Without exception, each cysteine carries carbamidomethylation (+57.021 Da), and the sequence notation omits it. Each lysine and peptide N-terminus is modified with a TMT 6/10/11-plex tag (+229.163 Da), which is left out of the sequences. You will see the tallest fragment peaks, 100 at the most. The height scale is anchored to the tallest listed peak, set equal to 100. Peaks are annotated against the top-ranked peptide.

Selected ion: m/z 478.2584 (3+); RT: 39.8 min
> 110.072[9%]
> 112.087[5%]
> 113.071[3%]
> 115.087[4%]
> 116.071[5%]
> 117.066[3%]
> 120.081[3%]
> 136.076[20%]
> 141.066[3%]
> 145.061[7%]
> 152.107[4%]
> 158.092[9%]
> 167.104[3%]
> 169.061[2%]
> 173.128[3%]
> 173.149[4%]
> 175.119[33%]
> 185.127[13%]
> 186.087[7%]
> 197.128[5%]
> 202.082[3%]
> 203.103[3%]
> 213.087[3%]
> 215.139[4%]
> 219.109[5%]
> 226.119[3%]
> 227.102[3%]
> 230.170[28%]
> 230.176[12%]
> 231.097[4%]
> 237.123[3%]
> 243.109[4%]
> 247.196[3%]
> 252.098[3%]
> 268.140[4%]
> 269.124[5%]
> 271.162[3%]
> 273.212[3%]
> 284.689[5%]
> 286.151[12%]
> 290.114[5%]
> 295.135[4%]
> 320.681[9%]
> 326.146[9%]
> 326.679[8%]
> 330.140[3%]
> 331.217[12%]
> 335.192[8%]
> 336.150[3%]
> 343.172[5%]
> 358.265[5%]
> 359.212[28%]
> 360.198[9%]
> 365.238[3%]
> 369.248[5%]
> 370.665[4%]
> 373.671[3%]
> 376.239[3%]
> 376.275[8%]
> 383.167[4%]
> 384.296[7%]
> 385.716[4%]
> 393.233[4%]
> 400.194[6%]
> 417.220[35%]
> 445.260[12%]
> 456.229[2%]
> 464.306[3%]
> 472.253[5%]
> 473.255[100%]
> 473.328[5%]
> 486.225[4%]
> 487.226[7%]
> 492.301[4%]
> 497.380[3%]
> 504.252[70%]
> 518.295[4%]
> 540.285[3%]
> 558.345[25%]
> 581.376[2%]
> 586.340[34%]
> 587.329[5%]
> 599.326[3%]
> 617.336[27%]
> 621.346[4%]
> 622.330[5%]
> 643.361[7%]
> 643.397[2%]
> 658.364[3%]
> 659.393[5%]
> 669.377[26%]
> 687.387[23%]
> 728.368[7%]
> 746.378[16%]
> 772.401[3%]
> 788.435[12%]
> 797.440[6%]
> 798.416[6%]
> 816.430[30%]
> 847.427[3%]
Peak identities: y1 +R at 175.12, y3 +GQ at 360.20, y4 +G at 417.22, y5 +S at 504.25, y6 +L at 617.34, y7 +E at 746.38, y8 +T at 847.43, b1 +E at 359.21, b2 +N at 473.26, b3 +L at 586.34, b4 +T at 687.39, b5 +E at 816.43, y1-NH3 at 158.09, y2-NH3 at 286.15, y3-NH3 at 343.17, y4-NH3 at 400.19, y5-NH3 at 487.23, y6-H2O at 599.33, y7-H2O at 728.37, b2-NH3 at 456.23, b4-H2O at 669.38, b5-H2O at 798.42, a1 at 331.22, a2 at 445.26, a3 at 558.35, a4 at 659.39, a5 at 788.44, precursor-H2O+++ at 472.25, internal-SG-CO at 117.07, internal-SG at 145.06, internal-GQ at 186.09, internal-LT-H2O at 197.13, internal-SGG at 202.08, internal-TE-CO at 203.10, internal-TE-H2O at 213.09, internal-LT at 215.14, internal-TE at 231.10, internal-GGQ at 243.11, internal-SGGQ at 330.14, imm. R-NH3 at 112.09, intact tag at 230.17
Match: ENLTELSGGQR (prob. 99%)
Modifications: only the fixed ones; Molecular formula: C56[13C]4H102N17[15N]O22; Calculated mass: 1431.7521 Da; Precursor mass error: +0.9 ppm; Share of listed intensity explained: 69%; Backbone bonds with an ion: 9 of 10; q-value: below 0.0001; Observed mass: 1431.753 Da; Order not fixed by the main ion series: G9-Q10

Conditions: Species: Homo sapiens. The sample: run type: fraction series; material: cells; fraction: 2. Protease for the digest: trypsin. MS/MS on Q Exactive HF, fragmentation by HCD.